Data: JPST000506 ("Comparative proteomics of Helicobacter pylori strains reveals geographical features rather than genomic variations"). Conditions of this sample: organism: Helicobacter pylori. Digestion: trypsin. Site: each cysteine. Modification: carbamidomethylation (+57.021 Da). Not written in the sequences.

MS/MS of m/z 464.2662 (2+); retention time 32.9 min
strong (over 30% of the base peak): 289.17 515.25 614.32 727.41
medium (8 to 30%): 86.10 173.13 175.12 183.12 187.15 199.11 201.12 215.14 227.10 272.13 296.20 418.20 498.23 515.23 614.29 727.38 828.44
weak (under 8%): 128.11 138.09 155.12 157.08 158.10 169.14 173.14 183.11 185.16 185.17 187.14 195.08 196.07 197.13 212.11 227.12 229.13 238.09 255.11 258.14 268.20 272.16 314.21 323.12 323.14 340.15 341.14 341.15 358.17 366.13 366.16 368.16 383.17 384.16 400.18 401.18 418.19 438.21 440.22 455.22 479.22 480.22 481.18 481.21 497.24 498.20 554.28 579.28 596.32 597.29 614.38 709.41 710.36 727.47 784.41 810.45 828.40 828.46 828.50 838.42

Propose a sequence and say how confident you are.
VTIVPENR
Estimated probability: 0.99
Other possibilities: n/a

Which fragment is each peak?
173.13 -> a2, 175.12 -> y1, 183.11 -> b2-H2O, 197.13 -> int VP, 199.11 -> int PE-CO, 201.12 -> b2, 215.14 -> int TI, 227.10 -> int PE, 258.14 -> y4++, 272.13 -> y2-NH3, 289.17 -> y2, 296.20 -> b3-H2O, 314.21 -> b3, 401.18 -> y3-NH3, 418.20 -> y3, 440.22 -> int VPEN, 497.24 -> y4-H2O, 498.23 -> y4-NH3, 515.25 -> y4, 596.32 -> y5-H2O, 597.29 -> y5-NH3, 614.32 -> y5, 709.41 -> y6-H2O, 727.41 -> y6, 810.45 -> y7-H2O, 828.46 -> y7

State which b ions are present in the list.
b2 and b3.